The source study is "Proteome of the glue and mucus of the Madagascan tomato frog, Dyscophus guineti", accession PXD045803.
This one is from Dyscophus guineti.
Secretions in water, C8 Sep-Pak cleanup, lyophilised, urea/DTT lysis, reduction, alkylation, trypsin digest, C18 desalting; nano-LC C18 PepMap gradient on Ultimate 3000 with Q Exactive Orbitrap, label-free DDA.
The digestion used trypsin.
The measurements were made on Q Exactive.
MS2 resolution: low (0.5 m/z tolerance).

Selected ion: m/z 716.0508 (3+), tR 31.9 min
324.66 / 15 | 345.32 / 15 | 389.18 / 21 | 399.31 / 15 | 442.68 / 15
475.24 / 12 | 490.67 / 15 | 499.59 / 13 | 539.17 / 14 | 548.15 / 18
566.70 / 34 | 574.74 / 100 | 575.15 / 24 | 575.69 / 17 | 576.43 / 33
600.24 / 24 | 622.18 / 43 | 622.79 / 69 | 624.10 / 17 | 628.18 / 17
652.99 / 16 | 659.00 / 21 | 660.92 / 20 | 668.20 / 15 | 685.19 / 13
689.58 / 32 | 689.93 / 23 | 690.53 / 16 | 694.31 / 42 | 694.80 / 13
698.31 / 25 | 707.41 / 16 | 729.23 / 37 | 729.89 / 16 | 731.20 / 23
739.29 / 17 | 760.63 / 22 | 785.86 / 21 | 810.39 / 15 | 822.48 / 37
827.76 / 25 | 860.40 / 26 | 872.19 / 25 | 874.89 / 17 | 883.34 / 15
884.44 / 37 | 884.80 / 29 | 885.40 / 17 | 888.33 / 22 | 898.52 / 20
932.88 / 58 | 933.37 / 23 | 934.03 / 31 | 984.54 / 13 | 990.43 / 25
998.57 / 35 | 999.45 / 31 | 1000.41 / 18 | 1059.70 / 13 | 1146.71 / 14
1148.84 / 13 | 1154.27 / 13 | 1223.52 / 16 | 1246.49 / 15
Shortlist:
1) GDIIKENLDPYQAITIQSK, probability 99%
Modifications: none
Chemical formula: C95H156N24O32
Matched intensity: 28%
Backbone bonds with an ion: 8 of 18
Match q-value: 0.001
Protein: PRIT domain-containing protein (A0AAU7BBB6)
Precursor neutral mass: 2145.131 Da
Fragment assignments: y6^2+ or y3-NH3 (345.32), b4 (399.31), y4 (475.24), y10^2+ (574.74), y5 (576.43), y17^3+ (659.00), y6 (689.58), b12^2+ (694.31), b13^2+ (729.23), y7 (760.63), b14^2+ (785.86), y14^2+ (810.39), y15^2+ (874.89), b9 (998.57), y10 (1148.84)